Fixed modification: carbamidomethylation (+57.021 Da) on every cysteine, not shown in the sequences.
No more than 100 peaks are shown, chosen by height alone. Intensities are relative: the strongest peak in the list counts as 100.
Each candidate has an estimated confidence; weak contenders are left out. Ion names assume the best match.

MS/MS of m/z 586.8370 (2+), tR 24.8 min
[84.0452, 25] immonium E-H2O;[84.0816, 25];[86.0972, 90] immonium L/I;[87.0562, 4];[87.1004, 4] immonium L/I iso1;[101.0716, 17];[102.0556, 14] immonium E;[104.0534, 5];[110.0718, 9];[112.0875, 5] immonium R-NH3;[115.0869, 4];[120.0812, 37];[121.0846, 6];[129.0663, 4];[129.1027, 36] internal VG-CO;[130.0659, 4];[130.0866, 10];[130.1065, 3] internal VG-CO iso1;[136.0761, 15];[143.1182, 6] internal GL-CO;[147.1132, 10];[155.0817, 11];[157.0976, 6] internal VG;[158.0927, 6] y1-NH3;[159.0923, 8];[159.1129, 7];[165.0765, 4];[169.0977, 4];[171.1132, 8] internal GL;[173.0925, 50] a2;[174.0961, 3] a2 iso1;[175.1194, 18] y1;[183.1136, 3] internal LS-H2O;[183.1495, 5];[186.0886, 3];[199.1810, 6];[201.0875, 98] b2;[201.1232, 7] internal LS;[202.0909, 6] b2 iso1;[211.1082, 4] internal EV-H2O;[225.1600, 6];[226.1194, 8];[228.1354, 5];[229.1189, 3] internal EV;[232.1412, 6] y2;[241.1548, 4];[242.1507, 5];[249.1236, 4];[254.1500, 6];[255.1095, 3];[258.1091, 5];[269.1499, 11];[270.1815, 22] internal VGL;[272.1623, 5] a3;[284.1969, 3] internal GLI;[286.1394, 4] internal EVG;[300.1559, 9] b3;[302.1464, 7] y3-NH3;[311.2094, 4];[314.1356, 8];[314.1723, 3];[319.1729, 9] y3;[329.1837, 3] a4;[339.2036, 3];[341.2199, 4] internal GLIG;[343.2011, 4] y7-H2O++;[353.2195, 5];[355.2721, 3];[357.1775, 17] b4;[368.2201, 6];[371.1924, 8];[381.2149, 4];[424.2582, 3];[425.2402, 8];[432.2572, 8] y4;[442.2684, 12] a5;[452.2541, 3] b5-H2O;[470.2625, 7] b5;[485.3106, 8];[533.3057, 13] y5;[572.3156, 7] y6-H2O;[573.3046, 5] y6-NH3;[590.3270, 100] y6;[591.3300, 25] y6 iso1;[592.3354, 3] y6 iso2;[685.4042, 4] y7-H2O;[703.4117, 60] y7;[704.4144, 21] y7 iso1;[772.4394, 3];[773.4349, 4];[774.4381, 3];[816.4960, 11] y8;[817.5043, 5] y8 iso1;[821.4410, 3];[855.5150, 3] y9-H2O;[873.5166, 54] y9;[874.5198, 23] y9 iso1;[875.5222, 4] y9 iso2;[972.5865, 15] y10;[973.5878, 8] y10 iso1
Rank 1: AEVGLIGTLSGR (almost certain)
Mods: none
Chemical formula: C50H89N15O17
Error: +2.9 ppm
Bond coverage: 10 of 11
Protein: TonB-dependent receptor (NITMOv2_1614, A0A0K2GAR6)
Protein positions: 625-636
Species: Nitrospira moscoviensis
Order taken from the database: A1-E2

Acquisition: Sample origin: Nitrospira moscoviensis. The sample: strain: M-1; genome: NZ_CP011801.1; material: cells; medium: NOB mineral salts medium with nitrite; setting: membrane bioreactor, steady state; extract: membrane protein fraction (DDM solubilised). Protein digestion was performed with trypsin. Measurements were performed with Q Exactive as the instrument.